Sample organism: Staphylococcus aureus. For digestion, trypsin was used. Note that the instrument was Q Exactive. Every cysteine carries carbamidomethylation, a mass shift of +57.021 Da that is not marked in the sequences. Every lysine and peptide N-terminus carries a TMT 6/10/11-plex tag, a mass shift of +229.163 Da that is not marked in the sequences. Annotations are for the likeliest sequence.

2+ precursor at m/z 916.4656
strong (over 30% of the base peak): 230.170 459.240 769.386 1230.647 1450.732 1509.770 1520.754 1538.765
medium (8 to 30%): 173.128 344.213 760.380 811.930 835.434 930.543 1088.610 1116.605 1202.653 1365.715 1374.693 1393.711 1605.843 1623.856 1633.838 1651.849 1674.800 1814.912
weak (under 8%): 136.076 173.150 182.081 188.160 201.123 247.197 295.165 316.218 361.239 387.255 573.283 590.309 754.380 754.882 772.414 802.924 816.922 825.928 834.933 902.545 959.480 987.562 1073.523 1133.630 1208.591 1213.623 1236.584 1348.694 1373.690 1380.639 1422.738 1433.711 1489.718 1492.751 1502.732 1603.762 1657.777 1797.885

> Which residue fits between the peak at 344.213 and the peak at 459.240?
A gap of 115.027 fits aspartate (D), residue mass 115.027.

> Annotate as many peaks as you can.
y1+ +Y 182.081
y2+ +I 295.165
y10+ 1373.690
b1+ +N 344.213
b2+ +D 459.240
b3+ +N 573.283
b4+ +K 930.543
b5+ +G 987.562
b6+ +E 1116.605
b7+ +N 1230.647
b8+ +Y 1393.711
b9+ +G 1450.732
b10++ +S 769.386
b11++ +I 825.928
b7-NH3+ 1213.623
b9-NH3+ 1433.711
b10-H2O++ 760.380
b11-H2O++ 816.922
a1+ 316.218
a4+ 902.545
a6+ 1088.610
a7+ 1202.653
a8+ 1365.715
a9+ 1422.738
internal-SI-CO 173.128
internal-SI 201.123
Imm-Y 136.076
tag ion 230.170

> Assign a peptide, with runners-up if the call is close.
NDNKGENYGSIY
P(correct): 99%
Other candidates: none

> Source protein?
HAD family hydrolase (G0X96_08060, A0A6G4J2B1), residues 228 to 239 (other genes whose proteins hold it: 4).

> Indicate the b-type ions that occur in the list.
b1, b2, b3, b4, b5, b6, b7, b8, b9, b10 and b11.

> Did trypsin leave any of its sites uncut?
1 missed: after K4.

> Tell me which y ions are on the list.
y1, y2 and y10.